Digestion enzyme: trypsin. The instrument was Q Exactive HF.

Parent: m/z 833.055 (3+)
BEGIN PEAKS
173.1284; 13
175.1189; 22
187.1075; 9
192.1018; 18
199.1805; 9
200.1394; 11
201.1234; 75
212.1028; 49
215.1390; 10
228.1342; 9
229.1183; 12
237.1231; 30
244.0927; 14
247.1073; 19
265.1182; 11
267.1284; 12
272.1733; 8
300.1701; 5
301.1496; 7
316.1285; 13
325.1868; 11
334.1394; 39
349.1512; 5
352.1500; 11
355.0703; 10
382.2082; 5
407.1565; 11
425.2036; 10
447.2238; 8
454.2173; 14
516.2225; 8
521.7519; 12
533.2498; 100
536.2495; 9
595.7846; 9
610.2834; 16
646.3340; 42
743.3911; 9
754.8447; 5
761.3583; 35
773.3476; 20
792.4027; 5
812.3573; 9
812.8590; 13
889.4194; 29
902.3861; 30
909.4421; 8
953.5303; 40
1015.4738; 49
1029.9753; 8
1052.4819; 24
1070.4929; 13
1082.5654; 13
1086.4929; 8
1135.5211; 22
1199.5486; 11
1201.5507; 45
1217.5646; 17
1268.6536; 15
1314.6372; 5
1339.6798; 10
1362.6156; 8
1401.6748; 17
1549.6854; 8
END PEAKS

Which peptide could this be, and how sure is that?
DIPNIGTTHADYFYQDIPC(cam)TR - near certain

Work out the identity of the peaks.
ion	m/z
y1	175.12
a2	201.12
b2	229.12
y4^2	267.13
internal IPN	325.19
internal PNIG	382.21
internal YQD	407.16
y4-NH3	516.22
y4	533.25
y5	646.33
y6	761.36
y7	889.42
y8	1052.48
y18^2	1086.49
y9	1199.55
y10	1362.62